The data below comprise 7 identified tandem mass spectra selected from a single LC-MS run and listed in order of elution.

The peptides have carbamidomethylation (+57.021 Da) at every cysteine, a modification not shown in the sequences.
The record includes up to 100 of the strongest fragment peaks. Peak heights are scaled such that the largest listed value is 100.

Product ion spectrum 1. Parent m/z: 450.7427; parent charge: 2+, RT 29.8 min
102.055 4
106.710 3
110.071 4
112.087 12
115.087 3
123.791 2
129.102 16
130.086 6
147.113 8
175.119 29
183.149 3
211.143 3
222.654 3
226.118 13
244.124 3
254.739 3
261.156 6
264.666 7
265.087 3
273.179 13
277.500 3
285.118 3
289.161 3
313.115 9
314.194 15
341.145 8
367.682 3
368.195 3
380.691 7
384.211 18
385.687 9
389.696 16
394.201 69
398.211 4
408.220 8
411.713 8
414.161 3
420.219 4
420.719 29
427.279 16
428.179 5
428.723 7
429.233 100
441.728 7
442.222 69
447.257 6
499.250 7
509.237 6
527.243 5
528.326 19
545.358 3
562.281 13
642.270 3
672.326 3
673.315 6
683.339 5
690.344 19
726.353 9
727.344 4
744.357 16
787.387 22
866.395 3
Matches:
1. IPQDSVNK: 0.95
Molecular formula: C38H65N11O14
Monoisotopic mass: 899.4712 Da
Explained intensity: 29%
Order not shown by the fragments: S5-V6
Annotation: 129.10 = y1-H2O, 130.09 = y1-NH3, 147.11 = y1, 183.15 = a2, 211.14 = b2, 261.16 = y2, 341.15 = int(PQD), 385.69 = y7-NH3²⁺, 394.20 = y7²⁺, 428.18 = int(PQDS), 447.26 = y4, 527.24 = int(PQDSV), 562.28 = y5, 672.33 = y6-H2O, 673.32 = y6-NH3, 690.34 = y6, 787.39 = y7

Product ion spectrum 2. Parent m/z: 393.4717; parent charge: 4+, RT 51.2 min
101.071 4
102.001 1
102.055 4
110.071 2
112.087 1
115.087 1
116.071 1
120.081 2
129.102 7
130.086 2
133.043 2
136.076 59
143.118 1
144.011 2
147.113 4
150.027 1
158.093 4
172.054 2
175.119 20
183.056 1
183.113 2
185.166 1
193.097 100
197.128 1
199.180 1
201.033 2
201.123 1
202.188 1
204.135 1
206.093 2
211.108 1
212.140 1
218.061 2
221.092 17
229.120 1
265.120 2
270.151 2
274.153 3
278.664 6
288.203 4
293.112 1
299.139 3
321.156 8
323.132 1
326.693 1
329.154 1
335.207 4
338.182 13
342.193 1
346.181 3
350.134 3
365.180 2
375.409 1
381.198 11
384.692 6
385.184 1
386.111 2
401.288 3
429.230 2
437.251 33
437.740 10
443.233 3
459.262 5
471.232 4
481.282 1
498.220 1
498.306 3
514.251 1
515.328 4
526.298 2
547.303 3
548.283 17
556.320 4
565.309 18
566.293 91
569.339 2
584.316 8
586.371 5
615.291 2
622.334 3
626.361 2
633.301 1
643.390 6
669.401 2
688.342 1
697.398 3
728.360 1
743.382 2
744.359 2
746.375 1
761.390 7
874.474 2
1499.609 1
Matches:
1. GQRELIIGDRQTGK: 0.95
Molecular formula: C65H115N23O22
Monoisotopic mass: 1569.8587 Da
Explained intensity: 15%
Order not shown by the fragments: G1-R3, G8-T12
Annotation: 101.07 = immonium Q, 102.06 = immonium E, 112.09 = immonium R-NH3, 129.10 = y1-H2O, 130.09 = y1-NH3, 147.11 = y1, 158.09 = a2, 204.14 = y2, 342.19 = b3, 381.20 = y7²⁺, 429.23 = y8-NH3²⁺, 437.74 = y8²⁺, 443.23 = a4, 471.23 = b4, 556.32 = a5, 584.32 = b5, 669.40 = a6, 697.40 = b6, 743.38 = y7-H2O, 744.36 = y7-NH3, 761.39 = y7, 874.47 = y8

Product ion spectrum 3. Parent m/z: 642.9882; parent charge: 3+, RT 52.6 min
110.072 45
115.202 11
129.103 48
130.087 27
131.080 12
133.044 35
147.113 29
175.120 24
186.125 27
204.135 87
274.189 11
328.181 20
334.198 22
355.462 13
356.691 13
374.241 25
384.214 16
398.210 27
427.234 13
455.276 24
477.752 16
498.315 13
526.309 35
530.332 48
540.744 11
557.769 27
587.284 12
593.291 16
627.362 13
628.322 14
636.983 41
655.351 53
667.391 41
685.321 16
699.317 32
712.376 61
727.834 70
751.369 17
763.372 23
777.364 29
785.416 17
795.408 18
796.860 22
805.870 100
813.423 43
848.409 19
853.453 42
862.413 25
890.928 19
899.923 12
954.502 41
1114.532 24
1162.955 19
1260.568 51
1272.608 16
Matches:
1. RALNAEGTCTGEHGVGIGK: 0.99
Molecular formula: C78H131N27O28S
Monoisotopic mass: 1925.9378 Da
Explained intensity: 83%
Order not shown by the fragments: R1-N4, G11-E12
Annotation: 110.07 = immonium H, 129.10 = y1-H2O, 130.09 = y1-NH3, 133.04 = immonium C(cam), 147.11 = y1, 186.13 = y2-H2O, 204.14 = y2, 328.18 = b6²⁺, 334.20 = y7²⁺, 356.69 = b7²⁺, 374.24 = y4, 398.21 = b8-H2O²⁺, 427.23 = y9²⁺, 455.28 = b4, 477.75 = y10²⁺, 498.32 = a5, 526.31 = b5, 530.33 = y6, 557.77 = y11²⁺, 627.36 = a6, 636.98 = parent-H2O³⁺, 655.35 = b6, 667.39 = y7, 699.32 = b13²⁺, 712.38 = b7, 727.83 = b14²⁺, 777.36 = b15²⁺, 795.41 = b8-H2O, 796.86 = b16-H2O²⁺, 805.87 = b16²⁺, 813.42 = b8, 853.45 = y9, 862.41 = b17²⁺, 890.93 = b18²⁺, 954.50 = y10, 1114.53 = y11, 1260.57 = b12, 1272.61 = y13

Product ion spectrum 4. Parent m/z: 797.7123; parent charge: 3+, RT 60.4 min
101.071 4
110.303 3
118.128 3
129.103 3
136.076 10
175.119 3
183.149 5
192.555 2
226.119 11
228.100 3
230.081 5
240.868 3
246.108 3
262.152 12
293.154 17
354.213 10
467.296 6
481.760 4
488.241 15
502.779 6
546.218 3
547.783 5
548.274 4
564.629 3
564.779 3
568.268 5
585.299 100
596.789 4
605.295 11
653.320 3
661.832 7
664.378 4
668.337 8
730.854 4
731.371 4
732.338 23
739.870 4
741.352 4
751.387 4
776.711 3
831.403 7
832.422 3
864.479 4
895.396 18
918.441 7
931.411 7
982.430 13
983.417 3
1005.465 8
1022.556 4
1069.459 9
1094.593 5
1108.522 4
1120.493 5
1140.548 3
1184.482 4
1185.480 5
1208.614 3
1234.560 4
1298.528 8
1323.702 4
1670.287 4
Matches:
1. IPQKPGGVSGTANDSSYM(ox)PPESR: 0.99
Molecular formula: C100H159N29O37S
Monoisotopic mass: 2390.1172 Da
Explained intensity: 72%
Order not shown by the fragments: I1-K4, P5-S9, G10-T11, P20-E21
Annotation: 101.07 = immonium Q, 136.08 = immonium Y, 175.12 = y1, 183.15 = a2, 226.12 = int(PQ), 246.11 = int(SGT), 262.15 = y2, 293.15 = y5²⁺, 354.21 = int(PQK), 467.30 = b4, 488.24 = y4, 502.78 = b11-H2O²⁺, 568.27 = y5-NH3, 585.30 = y5, 653.32 = b14-NH3²⁺, 661.83 = b14²⁺, 668.34 = y6-CH4SO, 732.34 = y6, 739.87 = b16-H2O²⁺, 831.40 = y7-CH4SO, 864.48 = b9, 895.40 = y7, 982.43 = y8, 1005.47 = y9-CH4SO, 1022.56 = b11, 1069.46 = y9, 1120.49 = y10-CH4SO, 1184.48 = y10, 1185.48 = y10 iso1, 1298.53 = y11

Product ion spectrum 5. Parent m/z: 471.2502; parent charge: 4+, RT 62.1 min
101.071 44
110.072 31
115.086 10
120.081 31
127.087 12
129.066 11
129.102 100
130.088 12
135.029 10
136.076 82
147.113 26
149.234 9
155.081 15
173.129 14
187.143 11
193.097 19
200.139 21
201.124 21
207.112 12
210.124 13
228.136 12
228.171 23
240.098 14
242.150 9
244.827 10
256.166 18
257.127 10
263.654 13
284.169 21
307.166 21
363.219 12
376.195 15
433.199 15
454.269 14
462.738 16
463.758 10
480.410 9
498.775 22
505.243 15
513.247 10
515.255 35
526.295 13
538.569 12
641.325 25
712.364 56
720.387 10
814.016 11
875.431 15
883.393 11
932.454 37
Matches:
1. VKIQQQQPGYADLEHK: 0.99
Molecular formula: C83H132N24O26
Monoisotopic mass: 1880.9745 Da
Explained intensity: 59%
Order not shown by the fragments: V1-K2, I3-Q6
Annotation: 101.07 = immonium Q, 110.07 = immonium H, 127.09 = int(PG-CO), 129.10 = y1-H2O, 130.09 = y1-NH3, 136.08 = immonium Y, 147.11 = y1, 155.08 = int(PG), 207.11 = y3²⁺, 228.17 = b2, 242.15 = int(IQ), 257.13 = int(QQ), 263.65 = y4²⁺, 284.17 = y2, 363.22 = b6²⁺, 515.26 = y9²⁺, 526.30 = y4, 641.33 = y5, 712.36 = y6, 875.43 = y7, 932.45 = y8

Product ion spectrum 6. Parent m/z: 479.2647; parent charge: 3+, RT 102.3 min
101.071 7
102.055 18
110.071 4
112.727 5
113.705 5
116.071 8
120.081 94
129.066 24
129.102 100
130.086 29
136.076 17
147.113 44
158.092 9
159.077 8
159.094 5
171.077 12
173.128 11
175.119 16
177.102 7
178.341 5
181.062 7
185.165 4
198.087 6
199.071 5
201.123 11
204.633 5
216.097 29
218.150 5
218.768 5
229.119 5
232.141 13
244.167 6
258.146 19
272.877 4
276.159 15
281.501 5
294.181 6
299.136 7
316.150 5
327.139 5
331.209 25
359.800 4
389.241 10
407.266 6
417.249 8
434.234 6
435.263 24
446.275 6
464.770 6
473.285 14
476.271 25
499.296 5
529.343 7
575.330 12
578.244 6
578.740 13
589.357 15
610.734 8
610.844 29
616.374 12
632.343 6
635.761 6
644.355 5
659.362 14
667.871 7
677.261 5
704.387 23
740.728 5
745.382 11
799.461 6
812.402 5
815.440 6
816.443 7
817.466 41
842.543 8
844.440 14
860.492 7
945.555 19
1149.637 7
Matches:
1. TNAGFKLDLSLEK: 0.99
Molecular formula: C64H106N16O21
Monoisotopic mass: 1434.7718 Da
Explained intensity: 63%
Order not shown by the fragments: G4-F5
Annotation: 101.07 = int(AG-CO), 102.06 = immonium E, 120.08 = immonium F, 129.07 = int(AG), 129.10 = y1-H2O, 130.09 = y1-NH3, 147.11 = y1, 173.13 = int(LS-CO), 198.09 = b2-H2O, 199.07 = b2-NH3, 201.12 = int(LS), 216.10 = b2, 229.12 = int(LD), 258.15 = y2-H2O, 276.16 = y2, 316.15 = int(DLS), 389.24 = y3, 446.28 = int(GFKL), 464.77 = y8-NH3²⁺, 473.29 = y8²⁺, 476.27 = y4, 575.33 = y10²⁺, 589.36 = y5, 610.84 = y11²⁺, 659.36 = y12-NH3²⁺, 667.87 = y12²⁺, 704.39 = y6, 799.46 = y7-H2O, 817.47 = y7, 945.56 = y8, 1149.64 = y10

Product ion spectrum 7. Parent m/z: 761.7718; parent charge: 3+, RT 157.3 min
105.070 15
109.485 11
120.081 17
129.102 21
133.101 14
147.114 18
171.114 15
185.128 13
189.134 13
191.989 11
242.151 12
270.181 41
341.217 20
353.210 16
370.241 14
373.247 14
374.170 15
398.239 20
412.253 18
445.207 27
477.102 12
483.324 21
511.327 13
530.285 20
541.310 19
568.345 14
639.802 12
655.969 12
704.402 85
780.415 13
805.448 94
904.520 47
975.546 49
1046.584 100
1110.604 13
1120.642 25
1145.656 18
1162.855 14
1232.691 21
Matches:
1. GVIAGLGAGLLESVAAVTPFEAIK: 0.99
Molecular formula: C105H175N25O31
Monoisotopic mass: 2282.2886 Da
Explained intensity: 72%
Order not shown by the fragments: G1-I3, A8-E12, P19-I23
Annotation: 120.08 = immonium F, 129.10 = a2, 147.11 = y1, 171.11 = int(GL), 185.13 = int(IA), 242.15 = int(IAG), 270.18 = b3, 341.22 = b4, 374.17 = int(PFE), 398.24 = b5, 445.21 = int(PFEA), 511.33 = b6, 568.35 = b7, 704.40 = y6, 805.45 = y7, 904.52 = y8, 975.55 = y9, 1046.58 = y10, 1120.64 = b13-H2O, 1145.66 = y11, 1232.69 = y12

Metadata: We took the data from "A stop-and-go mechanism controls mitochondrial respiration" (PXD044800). The sample was obtained from Saccharomyces cerevisiae. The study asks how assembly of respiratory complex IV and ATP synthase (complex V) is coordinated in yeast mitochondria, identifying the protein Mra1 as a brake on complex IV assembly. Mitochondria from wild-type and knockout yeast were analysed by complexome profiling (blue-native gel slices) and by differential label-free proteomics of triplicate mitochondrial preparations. Mitochondria solubilised in digitonin for blue-native PAGE slices, or in Laemmli buffer for SDS-PAGE sections; in-gel tryptic digestion; nano-LC C18 reversed phase; Orbitrap Exploris 480, positive mode, data-dependent HCD MS/MS, label-free. Experimental condition: material: mitochondria. Proteins were proteolysed with trypsin. Source instrument: Orbitrap Exploris 480.